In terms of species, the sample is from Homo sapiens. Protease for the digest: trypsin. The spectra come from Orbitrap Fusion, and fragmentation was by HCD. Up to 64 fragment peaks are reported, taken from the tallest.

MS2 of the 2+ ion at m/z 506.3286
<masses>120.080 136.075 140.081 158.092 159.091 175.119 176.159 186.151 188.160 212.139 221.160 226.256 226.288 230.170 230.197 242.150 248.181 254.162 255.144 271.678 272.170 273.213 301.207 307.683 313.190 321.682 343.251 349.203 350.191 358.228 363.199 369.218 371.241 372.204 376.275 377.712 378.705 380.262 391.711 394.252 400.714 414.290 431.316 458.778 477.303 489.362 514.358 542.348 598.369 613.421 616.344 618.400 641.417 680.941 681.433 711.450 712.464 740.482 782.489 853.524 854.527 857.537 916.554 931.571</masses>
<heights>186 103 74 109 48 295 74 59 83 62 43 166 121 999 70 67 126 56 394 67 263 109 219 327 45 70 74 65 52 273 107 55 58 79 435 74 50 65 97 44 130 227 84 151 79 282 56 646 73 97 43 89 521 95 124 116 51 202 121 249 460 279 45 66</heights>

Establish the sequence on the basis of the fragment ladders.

At charge 2+, a precursor m/z of 506.3286 gives a neutral mass of 1010.643 Da.

y ions, from the C-terminus, starting at water plus a proton (19.018):
y1 175.119: +156.101 = R
y2 272.170: +97.051 = P
y3 371.241: +99.071 = V
y5 598.369: +227.128 = a mass that would fit A + R, or L/I + N, or Q + V
y6 711.450: +113.081 = L/I
What remains between the final y ion and the whole peptide (MH+)? 300.20 = A with the terminal +229.16

b-ion ladder, read starting at the N-terminus, from a single proton (1.007):
b1 301.207: +300.200 = A with the terminal +229.16
b2 414.290: +113.083 = L/I
b3 542.348: +128.058 = Q
b4 641.417: +99.069 = V
b5 740.482: +99.065 = V
Difference between MH+ less water and the last b ion: 253.16 = a mass that would fit P + R

Peptide match [+229.1629]-ALQVVPR; calc. mass 1010.644 Da. These steps cannot tell L from I.

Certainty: high
Peak assignments:
* 230.170 = intact tag
* 542.348 = b3
* 641.417 = b4
* 255.144 = y2-NH3
* 175.119 = y1
* 272.170 = y2
* 414.290 = b2
* 301.207 = b1
* 740.482 = b5
* 711.450 = y6
* 273.213 = a1
* 158.092 = y1-NH3
* 613.421 = a4
* 598.369 = y5
* 371.241 = y3
* 254.162 = y2-H2O
* 514.358 = a3